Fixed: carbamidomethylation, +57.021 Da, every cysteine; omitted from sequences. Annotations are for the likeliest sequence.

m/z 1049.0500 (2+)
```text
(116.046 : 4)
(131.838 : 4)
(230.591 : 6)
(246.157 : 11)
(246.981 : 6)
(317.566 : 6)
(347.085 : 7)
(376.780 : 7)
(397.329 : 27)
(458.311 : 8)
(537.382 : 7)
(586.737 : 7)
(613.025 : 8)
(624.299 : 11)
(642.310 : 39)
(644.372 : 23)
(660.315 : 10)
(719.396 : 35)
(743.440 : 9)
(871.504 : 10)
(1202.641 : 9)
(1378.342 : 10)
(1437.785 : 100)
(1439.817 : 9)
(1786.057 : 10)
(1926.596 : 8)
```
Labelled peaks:
y2: 246.157
y4: 458.311
b7-H2O: 642.310
y6: 644.372
b7: 660.315
y14(2+): 719.396
y7: 743.440
y8: 871.504
y14: 1437.785
Shortlist:
* SVVESSAPGANNLQVN[Deamidated]ALVAR, probability 0.90
PTMs: deamidation on N16
Theoretical neutral mass: 2096.0862 Da
Precursor error: -0.4 ppm
Intensity explained: 63%
Backbone bonds with an ion: 6 of 20
Protein: DNA-binding protein RFX5 (RFX5, P48382)
Species: Homo sapiens
Neutral mass: 2096.085 Da
Order not shown by the fragments: S1-A7, P8-L13, N16-A17, L18-V19, A20-R21

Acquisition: The sample comes from Homo sapiens. Proteins were proteolysed with trypsin. Note that fragmentation was by HCD.